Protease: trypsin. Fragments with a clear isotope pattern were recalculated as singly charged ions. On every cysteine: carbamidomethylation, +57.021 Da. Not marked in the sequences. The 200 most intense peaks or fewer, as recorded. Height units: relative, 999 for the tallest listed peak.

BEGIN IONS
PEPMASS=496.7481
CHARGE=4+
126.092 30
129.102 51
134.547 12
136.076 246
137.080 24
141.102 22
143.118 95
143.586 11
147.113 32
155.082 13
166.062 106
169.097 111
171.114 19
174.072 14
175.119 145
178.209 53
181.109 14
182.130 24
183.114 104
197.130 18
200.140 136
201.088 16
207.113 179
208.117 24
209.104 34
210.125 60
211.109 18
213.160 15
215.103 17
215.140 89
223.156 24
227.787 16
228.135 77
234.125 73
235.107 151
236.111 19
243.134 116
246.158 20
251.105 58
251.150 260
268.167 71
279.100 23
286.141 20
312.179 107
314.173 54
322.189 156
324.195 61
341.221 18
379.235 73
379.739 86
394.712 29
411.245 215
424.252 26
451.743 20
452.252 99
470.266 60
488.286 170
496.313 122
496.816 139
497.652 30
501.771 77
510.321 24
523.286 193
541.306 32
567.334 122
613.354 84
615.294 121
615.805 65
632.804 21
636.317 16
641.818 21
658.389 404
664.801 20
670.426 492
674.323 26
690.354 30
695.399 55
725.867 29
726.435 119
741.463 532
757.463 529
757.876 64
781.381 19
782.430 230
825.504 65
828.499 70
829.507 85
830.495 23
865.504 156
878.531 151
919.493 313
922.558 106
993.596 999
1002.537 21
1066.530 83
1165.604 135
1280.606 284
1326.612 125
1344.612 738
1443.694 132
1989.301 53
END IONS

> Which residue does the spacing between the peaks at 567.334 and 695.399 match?
Taking the difference yields 128.065, in agreement with glutamine (Q), residue mass 128.059.

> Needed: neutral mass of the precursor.
The neutral mass is 1982.963 Da, from (m/z − 1.00728) × 4.

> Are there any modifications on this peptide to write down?
Yes. Present: oxidation on M9.

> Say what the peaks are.
1344.61 → y11
919.49 → y8
136.08 → imm(Y)
782.43 → y7
411.25 → y3
523.29 → b5-H2O
175.12 → y1
200.14 → a2
1443.69 → y12
1326.61 → y11-H2O
567.33 → y5
615.29 → y10++
312.18 → y2
452.25 → b4-H2O
1066.53 → y9
228.14 → b2
757.88 → y13++
324.20 → b3-NH3
210.13 → b2-H2O
470.27 → b4
695.40 → y6
314.17 → int. LEA
541.31 → b5
725.87 → y13-CH4SO++
510.32 → y4
137.08 → imm(Y) iso1
286.14 → int. AVD
451.74 → y8-NH3++
211.11 → b2-NH3
341.22 → b3

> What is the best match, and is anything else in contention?
QVLEAVDYM[Oxidation]HSQGVVHR
Conf.: high, 99%

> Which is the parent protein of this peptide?
Calcium/calmodulin-dependent protein kinase type 1 (LOC118282113, A0A9R0DKQ8, Spodoptera frugiperda), residues 217 to 233; number of other genes with the same peptide: 2.

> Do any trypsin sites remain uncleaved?
It has none.

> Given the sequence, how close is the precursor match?
With a calculated m/z of 496.7481, the error comes to 0.0 ppm.

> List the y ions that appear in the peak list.
y1, y2, y3, y4, y5, y6, y7, y8, y9, y10, y11, y12 and y13.